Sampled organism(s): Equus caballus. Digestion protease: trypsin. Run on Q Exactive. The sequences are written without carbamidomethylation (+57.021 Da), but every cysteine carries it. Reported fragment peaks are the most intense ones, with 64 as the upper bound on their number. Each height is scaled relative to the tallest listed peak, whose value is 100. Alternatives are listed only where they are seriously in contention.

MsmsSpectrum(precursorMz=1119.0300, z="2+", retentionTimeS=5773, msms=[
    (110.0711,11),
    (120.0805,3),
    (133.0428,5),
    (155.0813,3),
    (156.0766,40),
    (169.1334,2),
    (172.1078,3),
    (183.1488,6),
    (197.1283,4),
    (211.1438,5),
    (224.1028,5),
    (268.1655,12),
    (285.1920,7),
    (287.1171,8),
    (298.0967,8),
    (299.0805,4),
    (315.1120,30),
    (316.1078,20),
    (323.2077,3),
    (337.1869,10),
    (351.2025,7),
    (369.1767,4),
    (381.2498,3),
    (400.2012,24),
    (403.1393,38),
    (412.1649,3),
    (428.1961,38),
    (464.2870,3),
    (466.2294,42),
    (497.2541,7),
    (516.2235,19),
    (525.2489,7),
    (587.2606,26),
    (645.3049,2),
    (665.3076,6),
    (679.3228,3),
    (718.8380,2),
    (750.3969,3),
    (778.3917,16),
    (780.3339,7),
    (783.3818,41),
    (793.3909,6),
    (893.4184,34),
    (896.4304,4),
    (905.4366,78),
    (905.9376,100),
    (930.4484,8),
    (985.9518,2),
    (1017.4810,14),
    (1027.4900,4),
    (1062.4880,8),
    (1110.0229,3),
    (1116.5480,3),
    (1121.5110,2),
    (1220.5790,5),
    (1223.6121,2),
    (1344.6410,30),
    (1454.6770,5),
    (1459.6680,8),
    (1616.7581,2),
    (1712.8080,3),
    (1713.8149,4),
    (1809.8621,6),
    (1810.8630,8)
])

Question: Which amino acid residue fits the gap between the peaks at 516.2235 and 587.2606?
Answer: The spacing of 71.0371 matches alanine (A), whose residue mass is 71.0371.

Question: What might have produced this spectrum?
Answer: LPGCPPGVDPMVSFPVALSCH
Match probability: 0.99

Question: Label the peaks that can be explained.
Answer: Imm-H at 110.0711, Imm-F at 120.0805, Imm-C(cam) at 133.0428, PG internal at 155.0813, y1 at 156.0766, PV-CO internal at 169.1334, a2 at 183.1488, PV internal at 197.1283, b2 at 211.1438, b3 at 268.1655, y2-H2O at 298.0967, PGC internal at 315.1120, y2 at 316.1078, PPGV internal at 351.2025, PGVD internal at 369.1767, PVAL internal at 381.2498, a4 at 400.2012, y3 at 403.1393, PGCP internal at 412.1649, b4 at 428.1961, PPGVD internal at 466.2294, a5 at 497.2541, y4 at 516.2235, b5 at 525.2489, y5 at 587.2606, b7 at 679.3228, a8 at 750.3969, b8 at 778.3917, y7 at 783.3818, b9 at 893.4184, y17-H2O++ at 896.4304, y17++ at 905.4366, y17++ isotope at 905.9376, y8 at 930.4484, y9 at 1017.4810, y20++ at 1062.4880, prec-H2O++ at 1110.0229, y10 at 1116.5480, b11 at 1121.5110, b12 at 1220.5790, y12 at 1344.6410, b14 at 1454.6770, y13 at 1459.6680, y16 at 1712.8080, y16 isotope at 1713.8149, y17 at 1809.8621, y17 isotope at 1810.8630